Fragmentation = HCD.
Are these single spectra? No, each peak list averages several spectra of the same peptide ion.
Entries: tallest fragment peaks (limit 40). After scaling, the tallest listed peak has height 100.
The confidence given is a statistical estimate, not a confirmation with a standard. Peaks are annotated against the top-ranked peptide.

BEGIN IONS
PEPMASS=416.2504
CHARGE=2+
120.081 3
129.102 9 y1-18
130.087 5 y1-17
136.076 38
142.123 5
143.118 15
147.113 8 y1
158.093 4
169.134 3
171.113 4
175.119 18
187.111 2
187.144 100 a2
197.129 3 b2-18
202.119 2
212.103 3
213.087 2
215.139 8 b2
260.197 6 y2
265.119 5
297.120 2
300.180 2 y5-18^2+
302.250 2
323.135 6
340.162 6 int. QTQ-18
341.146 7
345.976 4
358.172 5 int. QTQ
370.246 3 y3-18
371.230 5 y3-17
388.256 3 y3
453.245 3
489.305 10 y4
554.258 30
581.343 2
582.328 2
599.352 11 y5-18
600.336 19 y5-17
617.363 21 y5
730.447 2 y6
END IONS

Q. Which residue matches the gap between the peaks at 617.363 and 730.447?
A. Gap of 113.084 observed, consistent with residue mass 113.084 for leucine or isoleucine (L/I).

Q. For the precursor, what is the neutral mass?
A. From (m/z − 1.00728) × 2 we get 830.486 Da.

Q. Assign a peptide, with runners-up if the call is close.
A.
1. TIQTQLK (confidence 99%)

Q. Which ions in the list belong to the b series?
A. b2.

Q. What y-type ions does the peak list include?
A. y1, y2, y3, y4, y5 and y6.

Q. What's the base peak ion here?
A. The signal at m/z 187.144 is annotated a2: the first 2 residues (TI), charge 1+, minus CO.

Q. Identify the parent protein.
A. Flagellar hook-associated protein 2 (fliD, P24216), residues 320 to 326.